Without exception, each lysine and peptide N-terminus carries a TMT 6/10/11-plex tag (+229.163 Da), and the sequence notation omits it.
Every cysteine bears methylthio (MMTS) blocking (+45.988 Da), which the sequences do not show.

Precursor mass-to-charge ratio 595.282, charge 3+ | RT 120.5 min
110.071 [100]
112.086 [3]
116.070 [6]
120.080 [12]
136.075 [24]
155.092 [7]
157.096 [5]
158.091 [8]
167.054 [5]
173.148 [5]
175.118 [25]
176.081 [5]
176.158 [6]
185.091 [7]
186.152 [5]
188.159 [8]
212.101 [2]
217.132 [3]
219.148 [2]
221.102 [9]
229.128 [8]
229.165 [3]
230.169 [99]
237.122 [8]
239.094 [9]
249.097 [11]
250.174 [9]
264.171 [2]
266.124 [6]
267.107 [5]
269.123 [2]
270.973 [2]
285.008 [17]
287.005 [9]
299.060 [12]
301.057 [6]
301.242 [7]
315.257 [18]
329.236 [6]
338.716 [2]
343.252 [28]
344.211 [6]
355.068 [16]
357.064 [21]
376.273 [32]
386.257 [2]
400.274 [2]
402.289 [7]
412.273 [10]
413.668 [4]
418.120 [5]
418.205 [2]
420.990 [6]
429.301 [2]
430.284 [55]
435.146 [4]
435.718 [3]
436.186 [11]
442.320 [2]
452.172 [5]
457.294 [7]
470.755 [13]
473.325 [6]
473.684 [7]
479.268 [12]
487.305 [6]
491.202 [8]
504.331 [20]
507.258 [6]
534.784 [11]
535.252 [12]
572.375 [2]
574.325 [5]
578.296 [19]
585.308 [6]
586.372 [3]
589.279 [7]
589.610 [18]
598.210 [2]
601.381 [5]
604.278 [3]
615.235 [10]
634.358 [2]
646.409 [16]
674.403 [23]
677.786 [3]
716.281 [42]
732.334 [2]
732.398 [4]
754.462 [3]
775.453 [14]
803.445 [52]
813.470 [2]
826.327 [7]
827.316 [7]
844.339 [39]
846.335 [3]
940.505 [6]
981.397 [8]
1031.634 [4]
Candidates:
  ISPFEHQTYCQR, very high
Elemental formula: C75[13C]4H119N20[15N]O22S2
Matched intensity: 64%
Bond coverage: 9 of 11
Labelled peaks: imm H at 110.071, imm R-NH3 at 112.086, imm F at 120.080, imm Y at 136.075, internal SP-CO at 157.096, y1-NH3 at 158.091, y1 at 175.118, internal SP at 185.091, intact tag at 230.169, internal EH-H2O at 249.097, internal HQ at 266.124, internal EH at 267.107, a1 at 315.257, b1 at 343.252, a2 at 402.289, b2-H2O at 412.273, y6-H2O++ at 413.668, b2 at 430.284, y3-NH3 at 435.146, y3 at 452.172, b6++ at 470.755, y7++ at 491.202, b7++ at 534.784, b8++ at 585.308, p-H2O+++ at 589.279, p-NH3+++ at 589.610, y4-NH3 at 598.210, y4 at 615.235, a4 at 646.409, b4 at 674.403, y10++ at 677.786, y5 at 716.281, b10-H2O++ at 732.334, a5 at 775.453, b5 at 803.445, y6-H2O at 826.327, y6-NH3 at 827.316, y6 at 844.339, b6 at 940.505, y7 at 981.397

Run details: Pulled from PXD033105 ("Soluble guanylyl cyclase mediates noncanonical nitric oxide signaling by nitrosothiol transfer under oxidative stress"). Species in the dataset: Mus musculus and Rattus norvegicus. Proteolytic enzyme: trypsin. Spectrometer: Q Exactive HF.